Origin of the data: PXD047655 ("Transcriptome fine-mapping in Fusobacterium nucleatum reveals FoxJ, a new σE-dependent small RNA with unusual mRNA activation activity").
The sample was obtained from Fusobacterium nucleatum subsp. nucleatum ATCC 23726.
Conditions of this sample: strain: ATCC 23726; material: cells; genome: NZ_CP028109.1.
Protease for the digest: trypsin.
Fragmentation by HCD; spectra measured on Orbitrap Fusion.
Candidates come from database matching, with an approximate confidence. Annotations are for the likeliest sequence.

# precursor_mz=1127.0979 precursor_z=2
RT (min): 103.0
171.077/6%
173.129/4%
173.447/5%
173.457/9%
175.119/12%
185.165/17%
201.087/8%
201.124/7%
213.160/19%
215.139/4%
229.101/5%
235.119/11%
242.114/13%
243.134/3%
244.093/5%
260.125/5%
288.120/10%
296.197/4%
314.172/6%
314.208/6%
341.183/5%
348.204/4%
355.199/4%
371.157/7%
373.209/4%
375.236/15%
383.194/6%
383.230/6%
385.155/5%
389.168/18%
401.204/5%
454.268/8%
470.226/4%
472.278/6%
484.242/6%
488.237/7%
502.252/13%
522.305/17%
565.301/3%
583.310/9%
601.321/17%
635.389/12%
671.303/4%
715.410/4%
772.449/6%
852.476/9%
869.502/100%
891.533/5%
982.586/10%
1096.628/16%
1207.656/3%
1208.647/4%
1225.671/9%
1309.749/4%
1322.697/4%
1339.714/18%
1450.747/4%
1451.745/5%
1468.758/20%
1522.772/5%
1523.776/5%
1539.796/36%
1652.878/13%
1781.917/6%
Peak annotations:
int(VT-28): 173.129
y1: 175.119
a2: 185.165
int(AE): 201.087
int(VT): 201.124
b2: 213.160
int(EI-28): 215.139
int(PH): 235.119
int(TSA-18): 242.114
int(EI): 243.134
int(EN): 244.093
int(TSA): 260.125
int(SAE): 288.120
b3-18: 296.197
int(AEI): 314.172
b3: 314.208
int(IPH): 348.204
y3: 375.236
b4-18: 383.230
int(TSAE): 389.168
int(SAEI): 401.204
b5-18: 454.268
b5: 472.278
y4: 522.305
b6-18: 583.310
b6: 601.321
y5: 635.389
y6: 772.449
y7-17: 852.476
y7: 869.502
y8: 982.586
y9: 1096.628
y10-18: 1207.656
y10-17: 1208.647
y10: 1225.671
y11-17: 1322.697
y11: 1339.714
y12-18: 1450.747
y12-18 iso1: 1451.745
y12: 1468.758
y13-17: 1522.772
y13-17 iso1: 1523.776
y13: 1539.796
y14: 1652.878
y15: 1781.917
Sequence: IVTSAEIAENENIPHLFSIR - high, 99%
Elemental formula: C100H161N27O32; Bond coverage: 16 of 19; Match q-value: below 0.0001; Protein match: Transcriptional regulator, Rrf2 family (HMPREF0397_0942, D5RCK7); Observed mass: 2252.181 Da